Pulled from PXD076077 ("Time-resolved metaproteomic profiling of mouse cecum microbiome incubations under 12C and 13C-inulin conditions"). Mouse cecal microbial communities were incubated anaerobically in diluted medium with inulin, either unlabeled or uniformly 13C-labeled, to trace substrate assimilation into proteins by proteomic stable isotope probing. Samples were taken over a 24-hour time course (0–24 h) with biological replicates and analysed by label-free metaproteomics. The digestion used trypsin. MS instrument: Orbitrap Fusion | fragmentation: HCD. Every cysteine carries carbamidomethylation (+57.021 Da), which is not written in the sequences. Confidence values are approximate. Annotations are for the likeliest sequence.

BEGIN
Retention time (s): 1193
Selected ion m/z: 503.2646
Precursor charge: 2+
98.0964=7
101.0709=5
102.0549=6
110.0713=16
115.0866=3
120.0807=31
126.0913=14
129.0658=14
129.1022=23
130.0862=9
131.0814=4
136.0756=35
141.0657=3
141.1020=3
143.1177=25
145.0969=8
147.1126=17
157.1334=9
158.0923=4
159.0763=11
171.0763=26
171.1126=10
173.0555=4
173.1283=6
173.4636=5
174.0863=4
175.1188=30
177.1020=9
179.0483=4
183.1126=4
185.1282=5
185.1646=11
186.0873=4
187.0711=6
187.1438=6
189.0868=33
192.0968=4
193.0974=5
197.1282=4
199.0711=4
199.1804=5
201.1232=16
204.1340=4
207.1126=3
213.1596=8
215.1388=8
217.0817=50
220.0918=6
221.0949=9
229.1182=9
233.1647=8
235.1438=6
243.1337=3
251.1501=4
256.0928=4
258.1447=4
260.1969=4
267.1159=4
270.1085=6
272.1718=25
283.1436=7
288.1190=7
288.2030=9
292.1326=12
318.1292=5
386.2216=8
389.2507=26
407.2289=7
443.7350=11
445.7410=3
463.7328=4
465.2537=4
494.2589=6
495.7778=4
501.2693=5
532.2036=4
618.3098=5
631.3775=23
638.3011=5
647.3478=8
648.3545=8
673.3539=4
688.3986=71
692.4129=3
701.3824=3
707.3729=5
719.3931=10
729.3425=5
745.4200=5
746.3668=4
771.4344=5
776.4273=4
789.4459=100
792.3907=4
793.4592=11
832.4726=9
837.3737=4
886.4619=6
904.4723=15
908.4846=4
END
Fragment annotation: y1 = 175.1188; y2 = 288.2030; y3 = 389.2507; y5 = 631.3775; y6 = 688.3986; y7 = 789.4459; y8 = 904.4723; b2 = 217.0817; b3 = 318.1292; y1-NH3 = 158.0923; y7-H2O = 771.4344; y7-H2O(2+) = 386.2216; y8-H2O = 886.4619; y8-H2O(2+) = 443.7350; b2-H2O = 199.0711; a2 = 189.0868; p-H2O(2+) = 494.2589; int TGE-H2O = 270.1085; int TGE = 288.1190; imm(E) = 102.0549
Best hit: TDTGELTIR [0.99]
Modified residues: none
Chemical formula: C41H72N12O17
Calculated mass: 1004.5138 Da
Share of listed intensity explained: 40%
Cleavages seen: 7 of 8
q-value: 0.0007
Neutral mass: 1004.515 Da
Residues the ladder does not order: E5-L6